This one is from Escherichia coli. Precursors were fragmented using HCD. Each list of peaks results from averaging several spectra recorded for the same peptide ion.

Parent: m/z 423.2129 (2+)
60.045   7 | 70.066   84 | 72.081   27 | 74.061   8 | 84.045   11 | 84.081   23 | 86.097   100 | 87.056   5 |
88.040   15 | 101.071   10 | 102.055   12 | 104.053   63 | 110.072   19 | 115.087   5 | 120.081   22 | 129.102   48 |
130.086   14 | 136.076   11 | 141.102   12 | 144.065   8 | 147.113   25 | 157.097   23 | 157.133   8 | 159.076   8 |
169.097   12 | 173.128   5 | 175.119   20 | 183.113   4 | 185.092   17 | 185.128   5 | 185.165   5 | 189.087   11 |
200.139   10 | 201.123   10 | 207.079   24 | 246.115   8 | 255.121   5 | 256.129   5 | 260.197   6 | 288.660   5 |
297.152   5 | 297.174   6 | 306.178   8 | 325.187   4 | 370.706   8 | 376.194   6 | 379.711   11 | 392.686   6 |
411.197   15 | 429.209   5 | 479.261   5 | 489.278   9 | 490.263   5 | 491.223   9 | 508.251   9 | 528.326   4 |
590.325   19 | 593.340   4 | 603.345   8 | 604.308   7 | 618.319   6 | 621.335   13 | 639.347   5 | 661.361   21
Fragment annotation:
- y2 +MG, 207.08
- b4, 429.21
- b6 +PL, 639.35
- b3-H2O, 297.15
- b4-H2O, 411.20
- b5-H2O, 508.25
- b5-NH3++, 255.12
- b6-H2O, 621.34
- a1, 102.06
- a2, 159.08
- int NPL, 325.19
- Imm-P, 70.07
- Imm-E-H2O, 84.05
- Imm-K-NH3, 84.08
- Imm-L/I, 86.10
- Imm-N, 87.06
- Imm-M, 104.05
Best hit: EGKNPLMG, 90%
Molecular formula: C35H60N10O12S
Monoisotopic mass: 844.4113 Da
Intensity explained: 42%
Cleavages seen: 2 of 7